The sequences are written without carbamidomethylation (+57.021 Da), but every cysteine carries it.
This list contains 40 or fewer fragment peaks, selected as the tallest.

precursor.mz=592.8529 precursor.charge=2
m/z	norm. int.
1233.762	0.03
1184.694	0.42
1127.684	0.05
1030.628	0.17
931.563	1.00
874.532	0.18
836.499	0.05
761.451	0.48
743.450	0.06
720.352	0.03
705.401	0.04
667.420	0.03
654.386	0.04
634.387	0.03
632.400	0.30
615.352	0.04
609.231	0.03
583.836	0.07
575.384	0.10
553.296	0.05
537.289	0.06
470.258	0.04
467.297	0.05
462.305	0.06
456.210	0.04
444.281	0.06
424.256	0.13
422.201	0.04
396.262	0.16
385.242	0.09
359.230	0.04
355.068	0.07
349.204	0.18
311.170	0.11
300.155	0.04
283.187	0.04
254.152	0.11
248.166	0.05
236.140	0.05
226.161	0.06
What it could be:
- GPVGIEGLLTTK (firm)
Calculated monoisotopic mass: 1183.6812 Da; Error: +8.4 ppm; Explained intensity: 84%; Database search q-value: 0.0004; Residues whose order the peaks leave open: T11-K12
Peak assignments: 226.161 [a3] | 236.140 [b3-H2O] | 248.166 [y2] | 254.152 [b3] | 311.170 [b4] | 349.204 [y3] | 396.262 [a5] | 424.256 [b5] | 444.281 [y4-H2O] | 462.305 [y4] | 553.296 [b6] | 575.384 [y5] | 583.836 [parent-H2O^2+] | 632.400 [y6] | 705.401 [b8-H2O] | 743.450 [y7-H2O] | 761.451 [y7] | 836.499 [b9] | 874.532 [y8] | 931.563 [y9] | 1030.628 [y10] | 1127.684 [y11] | 1184.694 [parent]

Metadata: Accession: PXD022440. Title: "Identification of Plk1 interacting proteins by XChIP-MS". This sample is of Xenopus laevis origin. The study asks which chromatin-bound and nuclear proteins interact with Polo-like kinase 1 during unperturbed DNA replication in Xenopus egg extracts. Sperm nuclei replicated in extract for 15 or 60 minutes were cross-linked, their chromatin was sheared, and it was immunoprecipitated with anti-Plk1 or pre-immune control serum before shotgun proteomics. Sample details: material: chromatin immunoprecipitate from sperm nuclei replicated in egg extract; extract: formaldehyde cross-linked chromatin immunoprecipitation, in-gel tryptic digest. The proteins were cleaved with trypsin. The spectra were recorded on TripleTOF 4600.